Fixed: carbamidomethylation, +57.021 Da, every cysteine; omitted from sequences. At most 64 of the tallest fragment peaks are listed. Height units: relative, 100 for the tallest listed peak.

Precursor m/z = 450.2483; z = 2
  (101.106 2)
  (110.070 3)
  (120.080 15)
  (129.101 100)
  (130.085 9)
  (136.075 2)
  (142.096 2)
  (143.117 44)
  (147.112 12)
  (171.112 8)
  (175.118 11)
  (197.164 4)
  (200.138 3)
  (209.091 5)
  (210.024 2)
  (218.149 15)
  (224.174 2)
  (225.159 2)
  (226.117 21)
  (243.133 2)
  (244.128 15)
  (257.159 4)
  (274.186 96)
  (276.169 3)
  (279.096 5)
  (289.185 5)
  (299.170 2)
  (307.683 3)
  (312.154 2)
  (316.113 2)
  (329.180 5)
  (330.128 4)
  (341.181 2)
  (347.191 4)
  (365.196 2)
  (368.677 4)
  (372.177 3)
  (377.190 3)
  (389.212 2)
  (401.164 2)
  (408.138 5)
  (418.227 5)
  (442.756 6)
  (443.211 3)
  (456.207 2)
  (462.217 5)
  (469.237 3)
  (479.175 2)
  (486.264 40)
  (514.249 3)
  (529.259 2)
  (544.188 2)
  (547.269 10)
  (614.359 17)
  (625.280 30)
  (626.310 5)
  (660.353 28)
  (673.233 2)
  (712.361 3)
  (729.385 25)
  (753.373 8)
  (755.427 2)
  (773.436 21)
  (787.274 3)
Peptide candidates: {"GIDKPDVR": "99%"}
Chemical formula: C38H66N12O13
Precursor error: -5.8 ppm
Share of listed intensity explained: 41%
Cleavages seen: 6 of 7
Protein match: DNA helicase RecQ (Fjoh_0281, A5FNA4)
Location: 298-305
Organism: Flavobacterium johnsoniae
Fragment matches: imm. K = 101.106, a2 = 143.117, b2 = 171.112, y1 = 175.118, y2-NH3 = 257.159, y2 = 274.186, y5-NH3++ = 299.170, y5++ = 307.683, internal-PDV = 312.154, internal-DKP = 341.181, y6++ = 365.196, y3 = 389.212, internal-DKPD = 456.207, y4-NH3 = 469.237, y4 = 486.264, y5 = 614.359, b6 = 626.310, y6-NH3 = 712.361, y6 = 729.385

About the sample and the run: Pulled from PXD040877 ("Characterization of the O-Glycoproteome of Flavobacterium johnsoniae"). The sample analysed here came from Flavobacterium johnsoniae UW101. Cleavage enzyme: trypsin. The spectra were recorded on Orbitrap Fusion Lumos.